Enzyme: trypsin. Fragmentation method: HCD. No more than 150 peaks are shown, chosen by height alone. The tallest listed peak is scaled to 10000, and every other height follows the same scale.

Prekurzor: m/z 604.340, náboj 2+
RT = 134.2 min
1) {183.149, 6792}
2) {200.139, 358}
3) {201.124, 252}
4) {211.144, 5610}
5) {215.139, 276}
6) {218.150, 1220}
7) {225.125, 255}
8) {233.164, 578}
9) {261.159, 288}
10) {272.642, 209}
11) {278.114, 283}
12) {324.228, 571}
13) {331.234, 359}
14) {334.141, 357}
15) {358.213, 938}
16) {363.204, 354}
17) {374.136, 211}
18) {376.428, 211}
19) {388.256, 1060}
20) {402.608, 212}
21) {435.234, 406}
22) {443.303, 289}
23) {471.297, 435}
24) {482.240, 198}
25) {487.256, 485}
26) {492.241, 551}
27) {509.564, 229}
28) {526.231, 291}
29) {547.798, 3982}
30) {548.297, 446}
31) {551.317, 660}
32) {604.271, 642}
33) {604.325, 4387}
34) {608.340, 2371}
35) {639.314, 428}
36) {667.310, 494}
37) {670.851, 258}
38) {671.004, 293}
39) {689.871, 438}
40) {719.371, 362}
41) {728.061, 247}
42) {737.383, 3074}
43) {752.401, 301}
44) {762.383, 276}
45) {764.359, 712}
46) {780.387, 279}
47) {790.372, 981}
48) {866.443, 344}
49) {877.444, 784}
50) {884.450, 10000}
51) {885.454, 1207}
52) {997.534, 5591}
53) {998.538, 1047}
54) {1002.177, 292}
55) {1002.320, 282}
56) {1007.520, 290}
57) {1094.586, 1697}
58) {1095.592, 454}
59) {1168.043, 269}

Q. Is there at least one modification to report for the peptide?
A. No, nothing to report.

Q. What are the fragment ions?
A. 183.149 [a2]; 200.139 [y2-H2O]; 201.124 [y2-NH3]; 211.144 [b2]; 218.150 [y2]; 233.164 [int LF-CO]; 261.159 [int LF]; 278.114 [int GYG]; 324.228 [b3]; 331.234 [y3]; 334.141 [int FEG]; 358.213 [int PLF]; 388.256 [y4]; 443.303 [a4]; 471.297 [b4]; 487.256 [int PLFE]; 547.798 [y10^2]; 548.297 [y10^2+i]; 551.317 [y5]; 608.340 [y6]; 719.371 [y7-H2O]; 737.383 [y7]; 866.443 [y8-H2O]; 877.444 [b8]; 884.450 [y8]; 885.454 [y8+i]; 997.534 [y9]; 998.538 [y9+i]; 1094.586 [y10]; 1095.592 [y10+i]

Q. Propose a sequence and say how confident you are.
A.
#1 LPLFEGYGIAK (prob. 99%)